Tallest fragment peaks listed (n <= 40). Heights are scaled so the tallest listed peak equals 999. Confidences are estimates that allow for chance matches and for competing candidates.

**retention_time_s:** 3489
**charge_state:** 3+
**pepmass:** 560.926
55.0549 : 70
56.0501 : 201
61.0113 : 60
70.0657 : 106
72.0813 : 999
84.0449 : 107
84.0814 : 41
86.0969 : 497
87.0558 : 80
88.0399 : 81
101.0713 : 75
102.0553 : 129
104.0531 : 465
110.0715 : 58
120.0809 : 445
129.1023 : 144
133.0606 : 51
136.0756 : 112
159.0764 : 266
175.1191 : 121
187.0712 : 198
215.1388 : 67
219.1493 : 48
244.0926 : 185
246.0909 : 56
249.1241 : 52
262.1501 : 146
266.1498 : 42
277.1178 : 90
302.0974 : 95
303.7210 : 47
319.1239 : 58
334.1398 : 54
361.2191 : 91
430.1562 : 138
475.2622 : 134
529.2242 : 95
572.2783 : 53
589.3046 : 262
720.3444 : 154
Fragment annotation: Imm-V (72.08), Imm-E-18 (84.04), Imm-N (87.06), a(1) (88.04), Imm-Q (101.07), Imm-E (102.06), Imm-M (104.05), Imm-F (120.08), a(2) (159.08), y(1) (175.12), b(2) (187.07), int(DQ) (244.09), int(MN) (246.09), int(FE-28) (249.12), y(2) (262.15), int(FE) (277.12), b(3) (302.10), int(FEG) (334.14), y(3) (361.22), b(4) (430.16), y(4) (475.26), b(5) (529.22), y(5)-17 (572.28), y(5) (589.30), y(6) (720.34)
Putative peptide: DADQVFEGVMNNVSR
Match confidence: 0.99
Modified residues: none | Elemental formula: C69H109N21O26S | Calculated monoisotopic mass: 1679.7573 Da | Share of listed intensity explained: 74% | Neutral mass: 1679.756 Da

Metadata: The biological source of the sample is Fructobacillus tropaeoli. Sample conditions: strain: CRL 2034; material: cell-free extract; medium: MRSf; time: 24 h growth; extract: size-exclusion chromatography selenium peak fraction, trypsin digest. The proteins were cleaved with trypsin. Fragment spectra were generated by HCD and measured on Q Exactive HF.